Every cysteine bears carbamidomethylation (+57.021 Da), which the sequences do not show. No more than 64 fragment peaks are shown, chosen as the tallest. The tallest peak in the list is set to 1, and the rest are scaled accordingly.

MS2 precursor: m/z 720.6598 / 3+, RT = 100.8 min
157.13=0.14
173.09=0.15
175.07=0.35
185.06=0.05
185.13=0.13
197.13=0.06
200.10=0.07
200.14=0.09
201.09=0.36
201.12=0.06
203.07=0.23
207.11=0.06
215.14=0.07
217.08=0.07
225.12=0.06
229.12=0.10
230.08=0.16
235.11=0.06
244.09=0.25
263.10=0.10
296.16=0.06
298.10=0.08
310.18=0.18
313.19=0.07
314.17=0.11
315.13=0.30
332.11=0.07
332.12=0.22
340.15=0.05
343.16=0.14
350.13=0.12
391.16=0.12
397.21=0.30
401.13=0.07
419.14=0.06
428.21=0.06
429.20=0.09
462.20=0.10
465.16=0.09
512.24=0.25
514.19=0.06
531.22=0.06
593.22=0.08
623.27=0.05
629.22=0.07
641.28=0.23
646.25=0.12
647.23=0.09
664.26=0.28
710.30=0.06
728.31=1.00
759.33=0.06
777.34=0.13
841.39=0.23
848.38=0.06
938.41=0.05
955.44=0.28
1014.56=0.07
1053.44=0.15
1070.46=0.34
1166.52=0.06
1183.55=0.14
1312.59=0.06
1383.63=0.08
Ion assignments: 310.18 y(2) | 397.21 y(3) | 512.24 y(4) | 641.28 y(5) | 728.31 y(6) | 841.39 y(7) | 955.44 y(8) | 1070.46 y(9) | 1183.55 y(10) | 1312.59 y(11) | 1383.63 y(12) | 203.07 b(2) | 350.13 b(3) | 465.16 b(4) | 593.22 b(5) | 664.26 b(6) | 777.34 b(7) | 848.38 b(8) | 623.27 y(5)-H2O | 710.30 y(6)-H2O | 938.41 y(8)-NH3 | 1053.44 y(9)-NH3 | 1166.52 y(10)-NH3 | 185.06 b(2)-H2O | 332.12 b(3)-H2O | 646.25 b(6)-H2O | 647.23 b(6)-NH3 | 759.33 b(7)-H2O | 175.07 a(2) | 157.13 AI-CO internal | 173.09 AE-CO internal | 185.13 AI internal | 200.10 QA internal | 201.09 AE internal | 201.12 LS internal | 207.11 SF-CO internal | 217.08 SE internal | 229.12 LD internal | 230.08 DN internal | 235.11 SF internal | 244.09 DQ internal | 263.10 FD internal | 296.16 IAE-H2O internal | 313.19 QAI internal | 314.17 IAE internal | 315.13 DQA internal | 332.11 SED internal | 343.16 LDN internal | 391.16 FDQ internal | 419.14 SEDS internal | 428.21 DQAI internal | 429.20 AELD internal | 462.20 FDQA internal
Top hit: DSFDQAIAELDNLSEDSYK
Match confidence: very high
Close rivals: -
Molecular formula: C92H138N22O38
Precursor error: +1.5 ppm
Matched intensity: 92%
Bonds covered: 16 of 18
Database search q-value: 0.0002

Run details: The enzyme used for digestion was trypsin. Data were collected on Q Exactive.